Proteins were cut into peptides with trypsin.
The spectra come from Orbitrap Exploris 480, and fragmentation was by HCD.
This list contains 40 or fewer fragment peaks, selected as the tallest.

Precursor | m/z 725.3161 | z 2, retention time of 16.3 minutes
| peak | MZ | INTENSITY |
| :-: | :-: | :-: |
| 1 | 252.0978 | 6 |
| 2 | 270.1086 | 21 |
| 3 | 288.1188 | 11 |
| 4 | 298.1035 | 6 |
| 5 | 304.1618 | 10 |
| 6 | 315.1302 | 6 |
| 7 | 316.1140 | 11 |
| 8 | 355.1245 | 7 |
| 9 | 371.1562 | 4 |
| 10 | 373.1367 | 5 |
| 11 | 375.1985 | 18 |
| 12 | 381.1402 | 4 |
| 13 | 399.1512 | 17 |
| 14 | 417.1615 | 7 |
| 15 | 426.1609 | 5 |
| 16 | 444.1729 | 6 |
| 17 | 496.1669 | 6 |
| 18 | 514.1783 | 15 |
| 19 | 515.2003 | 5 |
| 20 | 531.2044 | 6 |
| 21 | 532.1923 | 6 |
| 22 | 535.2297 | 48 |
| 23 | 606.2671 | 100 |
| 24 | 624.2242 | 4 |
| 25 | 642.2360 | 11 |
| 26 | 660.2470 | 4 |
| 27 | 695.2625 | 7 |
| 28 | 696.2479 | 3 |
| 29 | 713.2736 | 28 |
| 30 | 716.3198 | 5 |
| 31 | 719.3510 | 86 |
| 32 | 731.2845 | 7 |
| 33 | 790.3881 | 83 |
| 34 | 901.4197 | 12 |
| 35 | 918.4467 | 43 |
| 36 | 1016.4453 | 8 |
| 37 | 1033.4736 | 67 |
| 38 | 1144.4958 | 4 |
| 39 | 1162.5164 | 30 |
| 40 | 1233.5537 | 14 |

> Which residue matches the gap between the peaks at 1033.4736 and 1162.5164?
Delta = 129.0428; match: glutamate (E) (residue mass 129.0426).

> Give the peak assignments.
mz,ion
270.1086,b(3)-H2O
288.1188,b(3)
298.1035,internal AED-H2O
304.1618,y(2)
315.1302,internal DQA
316.1140,internal AED
355.1245,internal EDQ-H2O
373.1367,internal EDQ
375.1985,y(3)
399.1512,b(4)-H2O
417.1615,b(4)
444.1729,internal AEDQ
514.1783,b(5)-H2O
532.1923,b(5)
535.2297,y(4)
606.2671,y(5)
642.2360,b(6)-H2O
660.2470,b(6)
713.2736,b(7)-H2O
719.3510,y(6)
731.2845,b(7)
790.3881,y(7)
901.4197,y(8)-NH3
918.4467,y(8)
1016.4453,y(9)-NH3
1033.4736,y(9)
1144.4958,y(10)-H2O
1162.5164,y(10)
1233.5537,y(11)

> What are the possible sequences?
1. ESAEDQALAC[Carbamidomethyl]AER | 0.99

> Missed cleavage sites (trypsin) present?
No missed cleavages.

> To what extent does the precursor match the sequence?
The computed m/z is 725.3174; the error is therefore -1.7 ppm.

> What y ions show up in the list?
y2, y3, y4, y5, y6, y7, y8, y9, y10 and y11.